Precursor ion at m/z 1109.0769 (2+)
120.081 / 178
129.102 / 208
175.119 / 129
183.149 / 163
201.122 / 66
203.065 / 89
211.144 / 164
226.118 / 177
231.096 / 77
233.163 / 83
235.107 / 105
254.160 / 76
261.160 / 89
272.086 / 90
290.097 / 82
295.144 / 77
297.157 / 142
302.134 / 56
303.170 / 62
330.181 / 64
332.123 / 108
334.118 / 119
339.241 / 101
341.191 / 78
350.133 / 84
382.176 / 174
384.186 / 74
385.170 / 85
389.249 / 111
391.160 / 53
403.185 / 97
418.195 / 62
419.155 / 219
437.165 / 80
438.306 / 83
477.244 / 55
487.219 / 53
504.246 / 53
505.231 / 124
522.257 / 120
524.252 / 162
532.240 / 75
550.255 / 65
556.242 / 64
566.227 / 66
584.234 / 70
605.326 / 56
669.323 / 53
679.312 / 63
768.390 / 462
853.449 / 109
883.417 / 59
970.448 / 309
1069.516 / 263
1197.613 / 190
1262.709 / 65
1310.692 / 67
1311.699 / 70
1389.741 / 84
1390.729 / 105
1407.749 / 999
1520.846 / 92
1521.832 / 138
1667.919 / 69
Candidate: LSDSFFLPLKVSDYSETLR
ID confidence: 99%
Other candidates: none
PTMs: none
Error: +1.2 ppm
Intensity explained: 69%
Precursor neutral mass: 2216.139 Da
Residues whose order the peaks leave open: L1-S2, D3-S4, S15-E16, T17-L18
Ion assignments: y1 +R = 175.119, y3 +TL = 389.249, y5 +SE = 605.326, y6 +Y = 768.390, y7 +D = 883.417, y8 +S = 970.448, y9 +V = 1069.516, y10 +K = 1197.613, y11 +L = 1310.692, y12 +P = 1407.749, y13 +L = 1520.846, b2 +LS = 201.122, b4 +DS = 403.185, b5 +F = 550.255, y12-18 = 1389.741, y12-17 = 1390.729, b4-18 = 385.170, b5-18 = 532.240, b6-18 = 679.312, a5 = 522.257, internal LP-28 = 183.149, internal SD = 203.065, internal LP = 211.144, internal ET = 231.096, internal FL-28 = 233.163, internal SF = 235.107, internal FL = 261.160, internal SDS-18 = 272.086, internal SDS = 290.097, internal FF = 295.144, internal VSD = 302.134, internal DSF-18 = 332.123, internal PLK = 339.241, internal DSF = 350.133, internal SFF = 382.176, internal SDSF = 437.165, internal PLKV = 438.306, immonium F = 120.081, y11 iso1 = 1311.699

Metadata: Experimental condition: run type: standard. MS/MS fragmentation: HCD. These are synthetic peptides, not a digest.